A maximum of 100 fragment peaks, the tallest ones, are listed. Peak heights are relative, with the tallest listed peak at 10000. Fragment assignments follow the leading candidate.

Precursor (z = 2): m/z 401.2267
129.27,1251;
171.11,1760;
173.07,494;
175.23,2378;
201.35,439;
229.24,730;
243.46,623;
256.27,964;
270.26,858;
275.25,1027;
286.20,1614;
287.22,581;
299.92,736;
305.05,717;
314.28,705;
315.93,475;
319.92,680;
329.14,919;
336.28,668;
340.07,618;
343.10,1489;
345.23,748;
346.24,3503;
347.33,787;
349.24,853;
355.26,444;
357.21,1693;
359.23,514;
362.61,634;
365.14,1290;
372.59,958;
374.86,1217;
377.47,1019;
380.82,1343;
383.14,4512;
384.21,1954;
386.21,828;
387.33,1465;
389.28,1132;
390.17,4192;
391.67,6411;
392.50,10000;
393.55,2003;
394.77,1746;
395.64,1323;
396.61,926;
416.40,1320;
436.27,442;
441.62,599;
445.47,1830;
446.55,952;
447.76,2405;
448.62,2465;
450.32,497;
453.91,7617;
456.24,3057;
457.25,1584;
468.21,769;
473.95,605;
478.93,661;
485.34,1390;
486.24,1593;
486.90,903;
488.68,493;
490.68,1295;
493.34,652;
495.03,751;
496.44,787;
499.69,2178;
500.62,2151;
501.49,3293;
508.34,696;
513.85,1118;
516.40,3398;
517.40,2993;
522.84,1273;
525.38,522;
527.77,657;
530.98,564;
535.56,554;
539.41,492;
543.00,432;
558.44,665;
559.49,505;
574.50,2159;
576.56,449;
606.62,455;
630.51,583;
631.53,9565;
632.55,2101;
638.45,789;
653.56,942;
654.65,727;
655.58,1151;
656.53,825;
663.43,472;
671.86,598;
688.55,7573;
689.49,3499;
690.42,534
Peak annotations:
y2: 275.25
y3: 346.24
y4: 445.47
y5: 516.40
y6: 631.53
y7: 688.55
b2: 171.11
b3: 286.20
b4: 357.21
b5: 456.24
b7: 655.58
b7-NH3: 638.45
parent-H2O++: 392.50
y6 13C: 632.55
y7 13C: 689.49
Best hit: LGDAVAQK
Est. probability: 99%
Calculated monoisotopic mass: 800.4392 Da; Precursor error: -0.5 ppm; Share of listed intensity explained: 33%; Bonds covered: 7 of 7; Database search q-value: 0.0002; Neutral mass: 800.439 Da

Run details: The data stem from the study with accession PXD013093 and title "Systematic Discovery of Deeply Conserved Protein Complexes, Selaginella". Organism of origin: Selaginella moellendorffii. Recorded for this sample: run type: fraction series; material: green tissue; extract: native protein extract, size exclusion chromatography; fraction: SEC fraction 23. Proteolysis was carried out with trypsin. The mass spectrometer was Orbitrap Fusion Lumos. Fragment masses are of low resolution, good to about 0.5 m/z.